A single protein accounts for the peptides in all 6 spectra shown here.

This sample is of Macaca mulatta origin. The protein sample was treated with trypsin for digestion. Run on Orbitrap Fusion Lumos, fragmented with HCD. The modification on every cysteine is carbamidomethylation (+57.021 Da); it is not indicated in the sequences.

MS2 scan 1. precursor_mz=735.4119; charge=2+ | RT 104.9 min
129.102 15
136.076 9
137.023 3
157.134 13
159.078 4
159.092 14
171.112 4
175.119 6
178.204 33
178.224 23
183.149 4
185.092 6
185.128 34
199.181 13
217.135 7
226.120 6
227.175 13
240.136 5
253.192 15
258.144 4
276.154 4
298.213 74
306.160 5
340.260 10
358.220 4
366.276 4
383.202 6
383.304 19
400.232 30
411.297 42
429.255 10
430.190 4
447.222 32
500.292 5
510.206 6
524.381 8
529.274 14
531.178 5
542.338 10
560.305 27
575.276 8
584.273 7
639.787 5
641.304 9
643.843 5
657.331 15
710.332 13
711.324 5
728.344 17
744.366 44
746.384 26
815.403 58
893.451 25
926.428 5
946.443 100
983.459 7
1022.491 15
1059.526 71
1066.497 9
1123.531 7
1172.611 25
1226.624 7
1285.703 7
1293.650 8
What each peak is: 175.119 is y1 +R | 400.232 is y3 +PQ | 529.274 is y4 +E | 657.331 is y5 +Q | 744.366 is y6 +S | 815.403 is y7 +A | 946.443 is y8 +M | 1059.526 is y9 +L | 1172.611 is y10 +L | 1285.703 is y11 +L | 185.128 is b2 +IA | 298.213 is b3 +L | 411.297 is b4 +L | 524.381 is b5 +L | 383.202 is y3-17 | 157.134 is a2 | 383.304 is a4 | 159.078 is internal-AS | 199.181 is internal-LL-28 | 226.120 is internal-PQ | 227.175 is internal-LL | 340.260 is internal-LLL | 429.255 is internal-LLMA
Rank 1: IALLLMASQEPQR
Assignment confidence: 99%
Runners-up: nothing close
Apparently also in the isolation window: EGFGHLSPTGTTEFWLGNEK/3 at m/z 736.35, with 276.154 is y2 | 447.222 is y4 | 560.305 is y5 | 641.304 is b6 | 746.384 is y6 | 893.451 is y7 | 983.459 is b10 | 1022.491 is y8

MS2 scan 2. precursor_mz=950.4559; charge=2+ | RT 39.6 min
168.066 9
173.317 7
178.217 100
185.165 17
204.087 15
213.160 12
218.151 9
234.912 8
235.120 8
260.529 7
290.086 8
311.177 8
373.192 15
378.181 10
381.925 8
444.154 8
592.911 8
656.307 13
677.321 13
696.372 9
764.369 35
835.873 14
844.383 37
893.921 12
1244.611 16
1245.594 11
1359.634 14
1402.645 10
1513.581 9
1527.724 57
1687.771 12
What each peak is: 218.151 is y2 +AK | 378.181 is y3 +C | 1244.611 is y11 | 1359.634 is y12 +D | 1527.724 is y14 +PA | 764.369 is y14^2+ | 1687.771 is y15 +C | 844.383 is y15^2+ | 893.921 is y16^2+ +V | 213.160 is b2 +LV | 373.192 is b3 +C | 656.307 is b6 +PAD | 835.873 is y15-17^2+ | 185.165 is a2 | 444.154 is internal-CPAD
Rank 1: LVCPADNPRAEGLECAK
Assignment confidence: 99%
Runners-up: nothing close

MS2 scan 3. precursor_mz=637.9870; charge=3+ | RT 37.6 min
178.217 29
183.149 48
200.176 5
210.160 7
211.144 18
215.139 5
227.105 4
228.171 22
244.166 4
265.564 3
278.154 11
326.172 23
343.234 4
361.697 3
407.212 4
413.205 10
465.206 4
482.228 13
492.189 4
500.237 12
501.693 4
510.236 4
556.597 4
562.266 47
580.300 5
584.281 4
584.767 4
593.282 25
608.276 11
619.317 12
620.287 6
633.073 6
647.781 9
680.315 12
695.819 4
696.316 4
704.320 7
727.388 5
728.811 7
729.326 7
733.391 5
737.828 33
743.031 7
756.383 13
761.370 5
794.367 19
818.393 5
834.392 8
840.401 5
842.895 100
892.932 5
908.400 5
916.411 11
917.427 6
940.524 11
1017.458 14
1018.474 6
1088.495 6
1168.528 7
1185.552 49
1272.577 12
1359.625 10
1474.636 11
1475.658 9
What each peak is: 278.154 is y2 +MK | 619.317 is y5 +NNL | 756.383 is y6 +H | 916.411 is y7 +C | 1017.458 is y8 +T | 1088.495 is y9 +A | 1185.552 is y10 +P | 593.282 is y10^2+ | 1272.577 is y11 +S | 1359.625 is y12 +S | 680.315 is y12^2+ | 1474.636 is y13 +D | 737.828 is y13^2+ | 794.367 is y14^2+ +L | 842.895 is y15^2+ +P | 562.266 is y15^3+ | 228.171 is b2 +KV | 727.388 is b7 | 761.370 is b14^2+ | 500.237 is y8-18^2+ | 1168.528 is y10-17 | 584.281 is y10-18^2+ | 584.767 is y10-17^2+ | 728.811 is y13-18^2+ | 834.392 is y15-17^2+ | 210.160 is b2-18 | 211.144 is b2-17 | 695.819 is b13-17^2+ | 200.176 is a2 | 326.172 is internal-PLD | 413.205 is internal-PLDS | 696.316 is b13-17^2+ 13C
Rank 1: KVPLDSSPATCHNNLMK
Assignment confidence: 99%
Runners-up: nothing close

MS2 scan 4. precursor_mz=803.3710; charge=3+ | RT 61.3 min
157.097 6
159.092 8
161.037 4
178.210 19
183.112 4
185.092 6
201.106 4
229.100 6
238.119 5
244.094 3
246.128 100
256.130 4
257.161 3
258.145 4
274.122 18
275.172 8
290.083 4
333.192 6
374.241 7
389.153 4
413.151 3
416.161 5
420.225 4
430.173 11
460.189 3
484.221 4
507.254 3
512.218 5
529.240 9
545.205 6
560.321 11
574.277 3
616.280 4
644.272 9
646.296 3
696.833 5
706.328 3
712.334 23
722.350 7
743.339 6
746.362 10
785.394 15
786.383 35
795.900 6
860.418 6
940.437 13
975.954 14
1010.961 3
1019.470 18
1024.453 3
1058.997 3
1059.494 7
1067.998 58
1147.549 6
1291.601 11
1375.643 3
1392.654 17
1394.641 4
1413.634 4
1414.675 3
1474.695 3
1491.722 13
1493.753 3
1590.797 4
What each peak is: 333.192 is y2 +WK | 420.225 is y3 +S | 507.254 is y4 +S | 722.350 is y6 +SQ | 1147.549 is y10 | 574.277 is y10^2+ | 1291.601 is y12 +GS | 646.296 is y12^2+ | 1392.654 is y13 +T | 696.833 is y13^2+ | 1491.722 is y14 +V | 746.362 is y14^2+ | 1590.797 is y15 +V | 795.900 is y15^2+ | 860.418 is y16^2+ +E | 940.437 is y17^2+ +C | 975.954 is y18^2+ +A | 1019.470 is y19^2+ +S | 1067.998 is y20^2+ +P | 712.334 is y20^3+ | 274.122 is b2 +CL | 529.240 is b5 +PSA | 1375.643 is y13-17 | 1474.695 is y14-17 | 1010.961 is y19-17^2+ | 1058.997 is y20-18^2+ | 1059.494 is y20-17^2+ | 246.128 is a2 | 157.097 is internal-PS-28 | 185.092 is internal-PS | 238.119 is internal-PSA-18 | 256.130 is internal-PSA | 258.145 is internal-VTG | 290.083 is internal-CE | 389.153 is internal-CEV | 416.161 is internal-PSAC | 460.189 is internal-ACEV | 545.205 is internal-PSACE | 644.272 is internal-PSACEV | 159.092 is imm. W
Rank 1: CLPSACEVVTGSPRGDSQSSWK
Assignment confidence: 99%
Runners-up: nothing close

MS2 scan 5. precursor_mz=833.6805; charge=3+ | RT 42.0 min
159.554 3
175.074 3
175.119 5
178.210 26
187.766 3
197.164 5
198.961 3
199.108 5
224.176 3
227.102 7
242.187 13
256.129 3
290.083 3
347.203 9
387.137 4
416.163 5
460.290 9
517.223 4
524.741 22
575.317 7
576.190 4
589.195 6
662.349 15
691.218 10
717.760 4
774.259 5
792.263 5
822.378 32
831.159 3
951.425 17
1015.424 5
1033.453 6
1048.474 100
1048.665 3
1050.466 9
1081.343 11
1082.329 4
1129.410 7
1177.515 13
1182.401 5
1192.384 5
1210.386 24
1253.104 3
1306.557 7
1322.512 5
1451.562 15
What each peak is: 175.119 is y1 +R | 347.203 is y3 +TA | 460.290 is y4 +I | 575.317 is y5 +D | 662.349 is y6 +S | 822.378 is y7 +C | 951.425 is y8 +E | 1048.474 is y9 +P | 524.741 is y9^2+ | 1177.515 is y10 +E | 1306.557 is y11 +E | 242.187 is b2 +KI | 1033.453 is b9 | 517.223 is b9^2+ | 1322.512 is b11 +CE | 1451.562 is b12 +E | 224.176 is b2-18 | 1015.424 is b9-18 | 199.108 is internal-EP-28 | 227.102 is internal-EP | 256.129 is internal-PGT | 290.083 is internal-CE | 387.137 is internal-PEC | 416.163 is internal-PGTC | 576.190 is internal-PGTCC | 589.195 is internal-PECSD | 691.218 is internal-PGTCCD
Rank 1: KIPGTCCDTCEEPECSDITAR
Assignment confidence: 99%
Runners-up: nothing close

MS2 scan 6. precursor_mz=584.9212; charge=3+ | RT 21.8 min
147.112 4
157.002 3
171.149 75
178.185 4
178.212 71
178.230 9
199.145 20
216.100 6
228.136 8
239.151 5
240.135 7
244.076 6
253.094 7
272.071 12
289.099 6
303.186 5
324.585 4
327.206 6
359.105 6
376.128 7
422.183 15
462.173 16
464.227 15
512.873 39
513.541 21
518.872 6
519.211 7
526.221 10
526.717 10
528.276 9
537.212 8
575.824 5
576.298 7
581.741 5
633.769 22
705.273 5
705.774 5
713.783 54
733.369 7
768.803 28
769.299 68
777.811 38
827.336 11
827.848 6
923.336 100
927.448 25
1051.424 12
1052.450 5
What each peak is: 422.183 is y3 +SCR | 537.212 is y4 +D | 923.336 is y7 +PCE | 462.173 is y7^2+ | 1051.424 is y8 +K | 526.221 is y8^2+ | 633.769 is y10^2+ +SQ | 713.783 is y11^2+ +C | 777.811 is y12^2+ +Q | 827.336 is y13^2+ +V | 199.145 is b2 +VV | 327.206 is b3 +Q | 581.741 is y9-17^2+ | 705.273 is y11-17^2+ | 768.803 is y12-18^2+ | 769.299 is y12-17^2+ | 171.149 is a2 | 216.100 is internal-SQ | 228.136 is internal-VQ | 289.099 is internal-QC | 376.128 is internal-QCS | 705.774 is y11-17^2+ 13C
Rank 1: VVQCSQKPCEDSCR
Assignment confidence: 99%
Runners-up: nothing close

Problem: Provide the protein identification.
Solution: von Willebrand factor (VWF, A0A1D5R0L5).